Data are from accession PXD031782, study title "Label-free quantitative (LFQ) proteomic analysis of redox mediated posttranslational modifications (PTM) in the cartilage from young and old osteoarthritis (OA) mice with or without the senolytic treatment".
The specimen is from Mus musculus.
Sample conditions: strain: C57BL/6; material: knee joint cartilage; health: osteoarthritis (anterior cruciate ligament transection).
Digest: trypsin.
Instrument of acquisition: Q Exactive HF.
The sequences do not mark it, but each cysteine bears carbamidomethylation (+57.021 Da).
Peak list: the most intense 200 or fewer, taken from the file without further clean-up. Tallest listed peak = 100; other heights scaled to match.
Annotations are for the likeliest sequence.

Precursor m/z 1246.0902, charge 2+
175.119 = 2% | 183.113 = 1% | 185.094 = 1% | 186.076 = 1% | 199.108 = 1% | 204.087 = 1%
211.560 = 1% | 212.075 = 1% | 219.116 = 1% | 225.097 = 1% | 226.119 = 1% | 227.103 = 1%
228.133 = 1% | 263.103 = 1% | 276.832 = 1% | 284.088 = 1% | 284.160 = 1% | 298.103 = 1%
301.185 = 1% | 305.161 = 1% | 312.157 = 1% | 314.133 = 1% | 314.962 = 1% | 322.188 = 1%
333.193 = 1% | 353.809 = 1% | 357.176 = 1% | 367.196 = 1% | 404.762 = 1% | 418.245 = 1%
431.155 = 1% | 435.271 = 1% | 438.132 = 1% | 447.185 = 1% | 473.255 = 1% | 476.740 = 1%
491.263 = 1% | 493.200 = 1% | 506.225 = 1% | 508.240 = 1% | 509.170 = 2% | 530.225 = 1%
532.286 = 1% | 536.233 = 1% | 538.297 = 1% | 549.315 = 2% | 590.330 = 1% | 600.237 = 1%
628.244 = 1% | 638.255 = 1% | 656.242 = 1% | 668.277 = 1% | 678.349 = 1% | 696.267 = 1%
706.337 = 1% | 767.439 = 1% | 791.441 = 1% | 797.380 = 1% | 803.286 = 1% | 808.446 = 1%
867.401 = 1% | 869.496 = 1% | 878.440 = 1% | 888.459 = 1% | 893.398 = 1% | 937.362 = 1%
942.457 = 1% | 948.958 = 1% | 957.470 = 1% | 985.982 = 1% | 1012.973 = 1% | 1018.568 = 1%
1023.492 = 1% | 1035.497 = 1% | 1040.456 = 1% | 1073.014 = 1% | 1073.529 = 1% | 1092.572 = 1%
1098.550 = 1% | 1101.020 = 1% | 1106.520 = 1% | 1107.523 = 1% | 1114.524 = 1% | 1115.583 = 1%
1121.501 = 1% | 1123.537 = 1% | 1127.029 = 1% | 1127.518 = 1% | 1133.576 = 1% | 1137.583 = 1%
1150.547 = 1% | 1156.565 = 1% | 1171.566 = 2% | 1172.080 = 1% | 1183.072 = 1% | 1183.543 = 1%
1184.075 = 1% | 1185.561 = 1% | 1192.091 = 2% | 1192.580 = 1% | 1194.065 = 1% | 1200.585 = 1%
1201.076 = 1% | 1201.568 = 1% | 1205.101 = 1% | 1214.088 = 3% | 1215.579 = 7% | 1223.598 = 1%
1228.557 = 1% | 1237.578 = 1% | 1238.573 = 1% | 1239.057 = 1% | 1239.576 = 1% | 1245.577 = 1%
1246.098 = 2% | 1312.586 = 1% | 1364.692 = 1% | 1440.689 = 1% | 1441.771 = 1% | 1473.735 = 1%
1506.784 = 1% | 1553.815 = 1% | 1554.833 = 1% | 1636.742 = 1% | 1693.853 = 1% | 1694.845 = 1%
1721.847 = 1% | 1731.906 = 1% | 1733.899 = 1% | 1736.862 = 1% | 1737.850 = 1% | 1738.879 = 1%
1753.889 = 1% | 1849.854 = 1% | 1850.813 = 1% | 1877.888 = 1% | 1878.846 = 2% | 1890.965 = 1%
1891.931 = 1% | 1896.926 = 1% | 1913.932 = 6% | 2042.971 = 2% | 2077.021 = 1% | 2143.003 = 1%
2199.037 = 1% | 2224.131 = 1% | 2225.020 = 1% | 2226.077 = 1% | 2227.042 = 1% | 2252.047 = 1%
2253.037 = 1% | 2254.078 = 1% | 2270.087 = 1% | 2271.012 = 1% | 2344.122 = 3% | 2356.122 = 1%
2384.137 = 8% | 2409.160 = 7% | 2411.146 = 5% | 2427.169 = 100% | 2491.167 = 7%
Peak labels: y1 175.119, y2 322.188, y3 435.271, y4 549.315, y5 678.349, y6 791.441, y8 1018.568, y12 1506.784, y14 1731.906, y15 1891.931, y16 2042.971, y19 2344.122, b5 600.237, y2-NH3 305.161, y3-NH3 418.245, y4-NH3 532.286, y7-NH3 888.459, y9-NH3 1115.583, y16-H2O(2+) 1012.973, y18-H2O 2227.042, y18-NH3(2+) 1114.524, b2-CH4SO 183.113, b3-CH4SO 284.160, b5-CH4SO 536.233, b6-CH4SO 696.267, b14-CH4SO 1636.742, a2 219.116, precursor-CH4SO(2+) 1214.088, precursor-NH3(2+) 1237.578, precursor 2491.167
Interpretation: M[+15.9949]VTTECPQFVQNINIENLFR and a sodium ion in place of a proton (+21.982 Da), position not fixed by the fragments
Reliability: about even
Alternative assignments: none in contention
Measured neutral mass: 2490.166 Da